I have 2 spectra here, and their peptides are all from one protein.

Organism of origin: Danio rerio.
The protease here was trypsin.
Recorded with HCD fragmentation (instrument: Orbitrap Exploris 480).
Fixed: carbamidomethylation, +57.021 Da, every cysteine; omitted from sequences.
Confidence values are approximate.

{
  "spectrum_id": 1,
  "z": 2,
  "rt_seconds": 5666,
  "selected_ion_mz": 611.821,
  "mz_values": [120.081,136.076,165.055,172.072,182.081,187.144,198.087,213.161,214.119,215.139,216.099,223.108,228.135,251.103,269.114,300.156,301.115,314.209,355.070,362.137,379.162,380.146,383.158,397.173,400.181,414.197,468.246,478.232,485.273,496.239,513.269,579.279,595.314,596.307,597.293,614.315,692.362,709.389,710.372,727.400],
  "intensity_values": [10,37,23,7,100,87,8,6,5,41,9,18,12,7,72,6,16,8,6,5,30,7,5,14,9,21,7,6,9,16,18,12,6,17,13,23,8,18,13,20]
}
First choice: TIVNGELVQSY
Probability: 0.99
Interpreted peaks:
y1 182.081
y2 269.114
y3 397.173
y4 496.239
b2 215.139
b3 314.209
b5 485.273
b6 614.315
b7 727.400
y2-H2O 251.103
y3-H2O 379.162
y3-NH3 380.146
y4-H2O 478.232
b5-NH3 468.246
b6-H2O 596.307
b6-NH3 597.293
b7-H2O 709.389
b7-NH3 710.372
a2 187.144
internal NG 172.072
internal QS-H2O 198.087
internal IV 213.161
internal VN 214.119
internal QS 216.099
internal VQ 228.135
internal GEL 300.156
internal NGE 301.115
internal VNGE 400.181
internal NGEL 414.197
Y immonium 136.076

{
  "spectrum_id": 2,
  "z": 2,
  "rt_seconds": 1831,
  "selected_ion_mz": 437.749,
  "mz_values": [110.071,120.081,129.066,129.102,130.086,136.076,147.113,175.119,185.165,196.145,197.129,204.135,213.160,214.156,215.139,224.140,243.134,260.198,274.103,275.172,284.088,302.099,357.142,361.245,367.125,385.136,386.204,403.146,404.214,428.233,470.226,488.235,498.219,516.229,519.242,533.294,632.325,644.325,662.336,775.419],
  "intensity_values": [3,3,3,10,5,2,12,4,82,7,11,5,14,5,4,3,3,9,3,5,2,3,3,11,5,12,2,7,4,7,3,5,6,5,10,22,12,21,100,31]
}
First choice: VIEGDTLK
Probability: 0.99
Interpreted peaks:
y1 147.113
y2 260.198
y3 361.245
y5 533.294
y6 662.336
y7 775.419
b2 213.160
y1-H2O 129.102
y1-NH3 130.086
y6-H2O 644.325
a2 185.165
internal TL-H2O 197.129
internal TL 215.139
internal IE 243.134
internal GDT 274.103
internal EGD-H2O 284.088
internal EGD 302.099
internal EGDT 403.146

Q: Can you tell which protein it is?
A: Fatty acid-binding protein, intestinal (fabp2, Q8AX65).

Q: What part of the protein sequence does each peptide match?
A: VIEGDTLK (84-91), TIVNGELVQSY (108-118).

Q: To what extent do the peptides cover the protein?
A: 19 out of 132 residues (14%).